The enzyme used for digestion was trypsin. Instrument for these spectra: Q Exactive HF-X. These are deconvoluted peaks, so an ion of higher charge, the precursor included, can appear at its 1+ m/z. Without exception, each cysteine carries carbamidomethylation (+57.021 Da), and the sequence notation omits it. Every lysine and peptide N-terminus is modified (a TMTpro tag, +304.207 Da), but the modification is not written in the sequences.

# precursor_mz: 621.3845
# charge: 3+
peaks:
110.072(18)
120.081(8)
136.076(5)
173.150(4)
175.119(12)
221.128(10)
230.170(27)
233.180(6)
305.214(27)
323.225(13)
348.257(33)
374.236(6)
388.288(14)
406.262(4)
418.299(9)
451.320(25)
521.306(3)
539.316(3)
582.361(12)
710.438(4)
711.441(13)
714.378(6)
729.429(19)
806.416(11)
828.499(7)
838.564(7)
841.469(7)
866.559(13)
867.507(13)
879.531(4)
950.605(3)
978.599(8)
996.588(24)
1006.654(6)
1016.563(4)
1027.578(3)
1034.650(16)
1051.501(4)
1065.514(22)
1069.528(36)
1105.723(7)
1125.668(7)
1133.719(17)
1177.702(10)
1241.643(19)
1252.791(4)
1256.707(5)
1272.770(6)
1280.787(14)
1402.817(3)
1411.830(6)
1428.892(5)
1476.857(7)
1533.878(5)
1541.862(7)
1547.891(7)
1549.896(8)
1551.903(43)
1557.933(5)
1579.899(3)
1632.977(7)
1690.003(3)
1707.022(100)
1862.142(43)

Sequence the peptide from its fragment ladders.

Given a precursor m/z of 621.3845 and a charge of 3+, the neutral mass equals 1861.132 Da.

y ladder from the C-terminus, baseline water + proton = 19.018:
y1 451.320: +432.302 = K(+304.21)
y2 582.361: +131.041 = M
y3 729.429: +147.068 = F
y4 828.499: +99.070 = V
y6 996.588: +168.089 = maybe A + P; order not shown
y7 1428.892: +432.304 = K(+304.21)
How far from the last y ion to MH+? 433.25 = E with the terminal +304.21

b ladder as read from the N-terminus, with a proton (1.007) as the base:
b2 866.559: +865.552 = maybe E + K(+304.21), after taking off the terminal +304.21; order not shown
b4 1034.650: +168.091 = maybe A + P; order not shown
b5 1133.719: +99.069 = V
b6 1280.787: +147.068 = F
b7 1411.830: +131.043 = M
Last b ion to MH+ minus water: 432.30 = K(+304.21)

Combined: EK[168.091 Da]VFMK. These steps give only the mass of each gap.

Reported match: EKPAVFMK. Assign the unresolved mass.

168.091 Da is PA, whose residues add up to 168.090.
Total: 1861.132 Da calculated, 1861.132 Da from the precursor.

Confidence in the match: very strong
Ion assignments: y1 451.32, y2 582.36, y3 729.43, y4 828.50, y6 996.59, y7 1428.89, b2 866.56, b4 1034.65, b5 1133.72, b6 1280.79, b7 1411.83, a1 406.26, a2 838.56, a4 1006.65, a5 1105.72, a6 1252.79, p 1862.14, F immonium 120.08, intact tag 305.21